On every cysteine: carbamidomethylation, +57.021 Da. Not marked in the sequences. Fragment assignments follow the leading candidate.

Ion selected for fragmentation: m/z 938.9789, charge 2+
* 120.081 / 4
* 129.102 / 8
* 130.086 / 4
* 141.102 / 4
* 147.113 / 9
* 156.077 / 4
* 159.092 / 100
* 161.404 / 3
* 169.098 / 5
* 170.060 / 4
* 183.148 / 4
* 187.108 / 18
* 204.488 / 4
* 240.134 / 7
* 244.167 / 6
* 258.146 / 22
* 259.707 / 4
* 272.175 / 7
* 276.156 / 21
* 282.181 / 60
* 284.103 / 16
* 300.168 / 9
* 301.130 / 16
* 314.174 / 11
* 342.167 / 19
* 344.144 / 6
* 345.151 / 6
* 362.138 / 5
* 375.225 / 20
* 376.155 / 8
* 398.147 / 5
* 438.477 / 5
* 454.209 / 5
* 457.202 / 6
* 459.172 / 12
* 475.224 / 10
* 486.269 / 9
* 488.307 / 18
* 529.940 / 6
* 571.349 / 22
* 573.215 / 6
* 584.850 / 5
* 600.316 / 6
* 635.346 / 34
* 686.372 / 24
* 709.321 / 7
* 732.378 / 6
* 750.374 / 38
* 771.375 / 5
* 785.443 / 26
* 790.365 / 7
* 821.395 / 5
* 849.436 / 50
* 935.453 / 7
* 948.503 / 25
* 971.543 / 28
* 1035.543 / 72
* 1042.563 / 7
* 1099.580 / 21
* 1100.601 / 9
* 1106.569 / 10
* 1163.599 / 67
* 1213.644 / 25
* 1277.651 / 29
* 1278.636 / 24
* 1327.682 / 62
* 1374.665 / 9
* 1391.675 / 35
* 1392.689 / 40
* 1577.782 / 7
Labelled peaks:
y1-H2O	129.102
y1-NH3	130.086
y1	147.113
immonium W	159.092
b2-H2O	169.098
b2	187.108
y2-H2O	258.146
y2	276.156
b3-H2O	282.181
int. WN	301.130
int. VVD	314.174
int. VDM(ox)	362.138
y3	375.225
int. DM(ox)L	376.155
int. VDM(ox)L	475.224
b4	486.269
y4	488.307
y5-CH4SO	571.349
b5	600.316
y5	635.346
y6-CH4SO	686.372
y6	750.374
b7	771.375
y7-CH4SO	785.443
y7	849.436
y8	948.503
y9-CH4SO	971.543
y9	1035.543
y10	1106.569
y11	1163.599
y12-CH4SO	1213.644
y12	1277.651
y13-CH4SO	1327.682
y13-NH3	1374.665
y13	1391.675
y13 M+1	1392.689
y14	1577.782
First choice: VSLWNNGASVVDM(ox)LVEK (near certain)
Mods: oxidation on M13
Cleavages seen: 15 of 16
Protein match: Maternal protein tudor-like isoform X1 (LOC113498000, A0A7E5VZE7)
Organism: Trichoplusia ni
Observed mass: 1875.943 Da

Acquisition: Species listed for the study: Spodoptera frugiperda and Trichoplusia ni. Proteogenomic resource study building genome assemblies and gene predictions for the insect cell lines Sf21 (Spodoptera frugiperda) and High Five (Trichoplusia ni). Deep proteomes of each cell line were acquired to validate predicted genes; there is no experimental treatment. Sample conditions: strain: High Five; material: cells; extract: tryptic peptides, high pH reversed-phase prefractionated; method: MaxQuant Andromeda peak list, HCD FTMS. Digestion was done with trypsin. Peaks come from MaxQuant's processed lists, in which most multiply charged fragments are given as 1+.